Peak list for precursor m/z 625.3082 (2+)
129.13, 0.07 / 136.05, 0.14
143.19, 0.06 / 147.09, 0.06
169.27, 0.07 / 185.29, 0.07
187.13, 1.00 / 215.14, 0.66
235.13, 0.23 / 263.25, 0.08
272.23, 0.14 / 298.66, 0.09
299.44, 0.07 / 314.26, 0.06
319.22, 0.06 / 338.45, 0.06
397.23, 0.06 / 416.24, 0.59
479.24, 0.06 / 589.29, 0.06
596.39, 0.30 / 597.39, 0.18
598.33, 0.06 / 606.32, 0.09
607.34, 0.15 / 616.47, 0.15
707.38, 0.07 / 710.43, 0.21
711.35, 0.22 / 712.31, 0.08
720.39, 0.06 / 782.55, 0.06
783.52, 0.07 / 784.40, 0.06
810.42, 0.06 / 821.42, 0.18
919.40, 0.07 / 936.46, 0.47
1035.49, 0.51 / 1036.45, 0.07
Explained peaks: y1 at 147.09, y3 at 319.22, y4 at 416.24, y5 at 606.32, y6 at 707.38, y7 at 821.42, y8 at 936.46, y9 at 1035.49, b2 at 215.14, b3 at 314.26, y1-H2O at 129.13, y5-NH3 at 589.29, y8-NH3 at 919.40, a2 at 187.13, prec-H2O++ at 616.47, y9 isotope at 1036.45
What it could be:
1. TLVDNTW[Trp->Kynurenin]PGDK - highly likely, 90%
PTMs: oxidation to kynurenine on W7
Molecular formula: C54H84N14O20
Mass error: +2.6 ppm
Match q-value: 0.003
Order not fixed by the main ion series: T1-L2, G9-D10

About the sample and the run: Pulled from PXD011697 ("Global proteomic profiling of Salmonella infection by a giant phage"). Sampled organism(s): Salmonella phage SPN3US. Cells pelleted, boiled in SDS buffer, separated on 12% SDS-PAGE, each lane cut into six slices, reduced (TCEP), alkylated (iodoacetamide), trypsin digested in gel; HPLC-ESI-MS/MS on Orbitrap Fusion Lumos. Sample details: material: cells; medium: M9CA medium with glucose. The sample was digested using trypsin. The experiment used Orbitrap Fusion Lumos as its mass spectrometer. Fragments were measured at unit resolution, so match them within 0.5 m/z.